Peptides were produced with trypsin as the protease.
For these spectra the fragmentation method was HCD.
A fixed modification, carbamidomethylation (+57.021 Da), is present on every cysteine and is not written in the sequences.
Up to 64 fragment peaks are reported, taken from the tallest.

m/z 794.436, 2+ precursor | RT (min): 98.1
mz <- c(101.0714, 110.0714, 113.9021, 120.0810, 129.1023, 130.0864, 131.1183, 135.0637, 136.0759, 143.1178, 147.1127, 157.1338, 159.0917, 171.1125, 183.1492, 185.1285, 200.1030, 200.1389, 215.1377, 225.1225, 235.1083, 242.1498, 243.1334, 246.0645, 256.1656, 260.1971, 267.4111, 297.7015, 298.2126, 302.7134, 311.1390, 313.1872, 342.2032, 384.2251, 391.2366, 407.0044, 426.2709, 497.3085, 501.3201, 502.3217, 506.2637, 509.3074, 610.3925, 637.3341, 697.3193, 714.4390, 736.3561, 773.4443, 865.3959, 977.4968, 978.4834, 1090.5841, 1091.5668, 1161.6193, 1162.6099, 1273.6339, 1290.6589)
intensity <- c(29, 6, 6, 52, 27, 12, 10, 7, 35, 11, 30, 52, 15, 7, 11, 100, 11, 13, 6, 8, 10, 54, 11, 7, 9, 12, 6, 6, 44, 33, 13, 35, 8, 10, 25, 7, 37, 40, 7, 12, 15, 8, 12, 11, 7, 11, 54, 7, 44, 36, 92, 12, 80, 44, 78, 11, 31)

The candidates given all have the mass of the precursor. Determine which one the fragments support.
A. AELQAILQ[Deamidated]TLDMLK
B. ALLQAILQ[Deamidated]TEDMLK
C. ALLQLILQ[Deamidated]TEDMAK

Result: B, ALLQAILQ[Deamidated]TEDMLK. The number of matched b and y ions is 4 for A, 15 for B and 6 for C.

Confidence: high
Ion assignments:
101.0714 imm Q
129.1023 y1-H2O
130.0864 y1-NH3
147.1127 y1
157.1338 a2
185.1285 b2
200.1030 QA internal
215.1377 LQ[Deamidated]-CO internal
242.1498 LQ internal
243.1334 LQ[Deamidated] internal
260.1971 y2
298.2126 b3
313.1872 LQA internal
391.2366 y3
426.2709 b4
497.3085 b5
506.2637 y4
610.3925 b6
736.3561 y6
865.3959 y7
978.4834 y8
1091.5668 y9
1162.6099 y10
1273.6339 y11-NH3
1290.6589 y11